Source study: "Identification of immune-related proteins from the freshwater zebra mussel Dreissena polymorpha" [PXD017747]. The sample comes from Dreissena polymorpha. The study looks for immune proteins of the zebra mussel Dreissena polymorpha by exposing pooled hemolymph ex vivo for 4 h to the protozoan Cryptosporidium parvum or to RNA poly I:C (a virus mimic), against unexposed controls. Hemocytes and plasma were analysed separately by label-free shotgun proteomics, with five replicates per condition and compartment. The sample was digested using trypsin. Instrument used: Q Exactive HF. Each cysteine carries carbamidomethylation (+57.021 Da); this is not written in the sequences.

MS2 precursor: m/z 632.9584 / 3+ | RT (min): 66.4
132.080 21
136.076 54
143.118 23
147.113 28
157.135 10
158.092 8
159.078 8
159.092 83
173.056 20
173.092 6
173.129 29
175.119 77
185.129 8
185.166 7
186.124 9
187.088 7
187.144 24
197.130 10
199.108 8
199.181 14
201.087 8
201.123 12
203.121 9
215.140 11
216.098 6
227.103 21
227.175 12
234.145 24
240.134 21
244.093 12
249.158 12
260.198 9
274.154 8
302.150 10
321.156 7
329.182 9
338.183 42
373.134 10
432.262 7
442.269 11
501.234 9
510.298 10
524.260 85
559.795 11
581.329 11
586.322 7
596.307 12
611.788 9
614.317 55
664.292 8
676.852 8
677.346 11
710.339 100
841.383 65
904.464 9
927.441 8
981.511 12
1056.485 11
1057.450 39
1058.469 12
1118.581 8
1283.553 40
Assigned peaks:
m/z 136.076: imm(Y)
m/z 158.092: y1-NH3
m/z 159.092: imm(W)
m/z 173.056: b2
m/z 173.092: AE-CO internal
m/z 175.119: y1
m/z 199.108: PE-CO internal
m/z 201.087: AE internal
m/z 216.098: a3
m/z 227.103: PE internal
m/z 244.093: b3
m/z 321.156: y2-NH3
m/z 329.182: AEK internal
m/z 338.183: y2
m/z 373.134: b4
m/z 442.269: AEKI internal
m/z 501.234: b5
m/z 524.260: y3
m/z 586.322: a6
m/z 596.307: b6-H2O
m/z 614.317: b6
m/z 710.339: y4
m/z 841.383: y5
m/z 927.441: b9
m/z 1056.485: b10
m/z 1057.450: y7
m/z 1283.553: y9
Ranking:
1) GN(+0.98)AEKIPESEMWWYR, near certain, 98%
Modifications: deamidation on N2 | Calculated mass: 1895.8512 Da | Bonds covered: 12 of 14 | From protein: Uncharacterized protein (DPMN_108189, A0A9D4QKP6) | Position in protein: 554-568 | Measured neutral mass: 1895.853 Da | Order not shown by the fragments: G1-N2, P7-E8